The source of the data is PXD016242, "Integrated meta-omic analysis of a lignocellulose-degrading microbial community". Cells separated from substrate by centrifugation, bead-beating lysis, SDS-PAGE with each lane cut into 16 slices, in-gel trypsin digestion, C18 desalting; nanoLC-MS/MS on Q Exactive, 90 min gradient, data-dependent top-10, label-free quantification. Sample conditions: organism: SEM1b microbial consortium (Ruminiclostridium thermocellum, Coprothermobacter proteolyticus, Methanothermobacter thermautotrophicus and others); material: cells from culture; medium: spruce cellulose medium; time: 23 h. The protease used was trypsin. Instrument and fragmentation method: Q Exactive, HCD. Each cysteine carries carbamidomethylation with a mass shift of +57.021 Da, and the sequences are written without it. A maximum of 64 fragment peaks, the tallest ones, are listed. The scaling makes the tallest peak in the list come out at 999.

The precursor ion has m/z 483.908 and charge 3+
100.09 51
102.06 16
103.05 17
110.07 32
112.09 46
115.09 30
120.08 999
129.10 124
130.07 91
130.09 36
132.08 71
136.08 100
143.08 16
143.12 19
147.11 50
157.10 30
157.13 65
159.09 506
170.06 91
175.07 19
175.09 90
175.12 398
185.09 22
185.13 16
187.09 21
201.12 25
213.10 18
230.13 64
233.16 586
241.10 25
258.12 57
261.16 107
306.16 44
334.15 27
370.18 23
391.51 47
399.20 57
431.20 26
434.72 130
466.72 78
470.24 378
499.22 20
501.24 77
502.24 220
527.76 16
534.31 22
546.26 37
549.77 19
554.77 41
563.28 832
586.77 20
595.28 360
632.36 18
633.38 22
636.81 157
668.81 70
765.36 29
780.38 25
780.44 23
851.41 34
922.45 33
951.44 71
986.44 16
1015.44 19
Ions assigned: 112.09 immonium R-NH3, 115.09 internal AA-CO, 120.08 immonium F, 143.08 internal AA, 159.09 immonium W, 175.12 y1, 230.13 internal WA-CO, 233.16 a2, 258.12 internal WA, 261.16 b2, 306.16 internal FW-CO, 334.15 internal FW, 399.20 y7-CH4SO^2, 431.20 y7^2, 434.72 y8-CH4SO^2, 466.72 y8^2, 470.24 y9-CH4SO^2, 501.24 y4, 502.24 y9^2, 563.28 y10-CH4SO^2, 586.77 y10-NH3^2, 595.28 y10^2, 636.81 y11-CH4SO^2, 668.81 y11^2, 986.44 y9-NH3
Likeliest peptide: LFWAAGM[Oxidation]RPNDR [very high]
Modified residues: oxidation on M7
Formula: C64H96N20O17S
Theoretical neutral mass: 1448.6983 Da
Bond coverage: 7 of 11
From protein: Phenylacetate--CoA ligase (Cthe_2792, A3DJ62)
Protein positions: 126-137
Protein's organism: Acetivibrio thermocellus
Observed mass: 1448.702 Da